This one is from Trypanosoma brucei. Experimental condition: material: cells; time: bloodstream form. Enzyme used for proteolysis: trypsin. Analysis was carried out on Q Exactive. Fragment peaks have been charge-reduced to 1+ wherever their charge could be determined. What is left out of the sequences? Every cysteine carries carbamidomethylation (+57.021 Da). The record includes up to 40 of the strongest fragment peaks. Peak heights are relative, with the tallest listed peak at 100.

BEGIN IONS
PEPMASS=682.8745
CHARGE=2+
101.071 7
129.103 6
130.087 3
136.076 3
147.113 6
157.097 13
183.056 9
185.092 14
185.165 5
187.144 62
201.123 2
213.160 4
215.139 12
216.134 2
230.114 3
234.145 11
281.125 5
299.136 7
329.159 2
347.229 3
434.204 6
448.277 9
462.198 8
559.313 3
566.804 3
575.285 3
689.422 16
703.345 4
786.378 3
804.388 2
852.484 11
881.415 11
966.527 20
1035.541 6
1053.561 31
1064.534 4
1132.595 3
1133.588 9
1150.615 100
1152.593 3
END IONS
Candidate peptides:
1. TLPSNYLQTLSK, 0.99
Modifications: none
Elemental formula: C61H101N15O20
Theoretical neutral mass: 1363.7347 Da
Cleavages seen: 9 of 11
Order not fixed by the main ion series: T1-L2, L7-Q8
Fragment assignments: 147.113 (y1); 234.145 (y2); 347.229 (y3); 448.277 (y4); 689.422 (y6); 852.484 (y7); 966.527 (y8); 1053.561 (y9); 1150.615 (y10); 215.139 (b2); 129.103 (y1-H2O); 130.087 (y1-NH3); 216.134 (y2-H2O); 559.313 (y5-NH3); 1035.541 (y9-H2O); 1132.595 (y10-H2O); 1133.588 (y10-NH3); 566.804 (y10-H2O(2+)); 187.144 (a2); 157.097 (internal PS-CO); 185.092 (internal PS); 201.123 (internal LS); 230.114 (internal QT); 281.125 (internal PSN-H2O); 299.136 (internal PSN); 462.198 (internal PSNY); 575.285 (internal PSNYL); 703.345 (internal PSNYLQ); 101.071 (immonium Q); 136.076 (immonium Y)